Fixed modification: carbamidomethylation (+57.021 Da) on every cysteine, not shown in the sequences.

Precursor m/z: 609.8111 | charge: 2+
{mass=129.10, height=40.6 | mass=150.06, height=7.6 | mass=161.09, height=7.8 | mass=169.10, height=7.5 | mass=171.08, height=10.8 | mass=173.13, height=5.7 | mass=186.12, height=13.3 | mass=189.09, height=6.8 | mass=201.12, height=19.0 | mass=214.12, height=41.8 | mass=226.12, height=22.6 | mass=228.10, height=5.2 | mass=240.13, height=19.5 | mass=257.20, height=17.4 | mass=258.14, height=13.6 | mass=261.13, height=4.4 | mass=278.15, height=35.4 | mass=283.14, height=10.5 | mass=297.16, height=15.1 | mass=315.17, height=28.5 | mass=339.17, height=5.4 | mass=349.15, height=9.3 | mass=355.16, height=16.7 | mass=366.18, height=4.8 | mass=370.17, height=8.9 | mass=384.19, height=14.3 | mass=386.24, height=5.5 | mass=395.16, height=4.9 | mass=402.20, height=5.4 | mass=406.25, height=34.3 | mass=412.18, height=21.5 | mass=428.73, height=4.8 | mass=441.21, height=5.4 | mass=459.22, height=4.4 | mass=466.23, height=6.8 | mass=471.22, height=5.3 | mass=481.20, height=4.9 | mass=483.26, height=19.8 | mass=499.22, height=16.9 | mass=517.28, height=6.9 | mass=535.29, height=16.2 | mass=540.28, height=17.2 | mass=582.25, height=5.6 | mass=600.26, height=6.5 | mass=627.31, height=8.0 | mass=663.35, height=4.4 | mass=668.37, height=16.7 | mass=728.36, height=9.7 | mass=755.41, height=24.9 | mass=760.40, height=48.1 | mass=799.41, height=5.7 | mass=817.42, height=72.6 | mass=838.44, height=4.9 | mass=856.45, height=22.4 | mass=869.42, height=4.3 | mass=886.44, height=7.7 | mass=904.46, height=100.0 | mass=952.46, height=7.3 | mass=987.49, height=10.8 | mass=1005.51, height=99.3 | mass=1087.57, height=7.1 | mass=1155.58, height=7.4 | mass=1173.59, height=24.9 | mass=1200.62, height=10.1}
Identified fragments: 904.46 [y8], 1005.51 [y9], 817.42 [y7], 760.40 [y6], 214.12 [b3], 278.15 [y2], 406.25 [y3], 315.17 [b4], 226.12 [PQ internal], 412.18 [GPQE internal], 483.26 [PQEK internal], 240.13 [EK-H2O internal], 201.12 [VT internal], 257.20 [KK internal], 355.16 [PQE internal], 535.29 [y4], 297.16 [b4-H2O], 384.19 [b5-H2O], 258.14 [EK internal], 186.12 [a3], 171.08 [TS-H2O internal], 987.49 [y9-H2O], 283.14 [GPQ internal], 370.17 [SGPQ internal], 161.09 [TS-CO internal], 886.44 [y8-H2O], 150.06 [y1], 517.28 [y4-H2O], 189.09 [TS internal], 799.41 [y7-H2O], 173.13 [VT-CO internal], 386.24 [EKK internal], 402.20 [b5], 441.21 [b6-H2O], 459.22 [b6], 663.35 [y5], 261.13 [y2-NH3]
Peptide call: GGVTSGPQEKKM
Estimated confidence: near certain, 99%
Elemental formula: C50H87N15O18S | Calculated mass: 1217.6074 Da | Mass error: +0.2 ppm | Matched intensity: 73% | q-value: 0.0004 | Organism: Caenorhabditis elegans | Termini: one end was not made by the enzyme

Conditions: The sample analysed here came from Caenorhabditis elegans. Experimental condition: strain: syp-4::ha(ie29); gfp::cosa-1(meIs8); genotype: HA-tagged SYP-4, GFP-tagged COSA-1; material: meiotic nuclei from germline; time: young adult (48 hours after L1); medium: peptone-enriched nematode growth medium with E. coli OP50; treatment: bait: anti-HA antibody (SYP-4::HA); extract: anti-HA immunoprecipitation, in-gel digestion. Peptides were produced with chymotrypsin as the protease.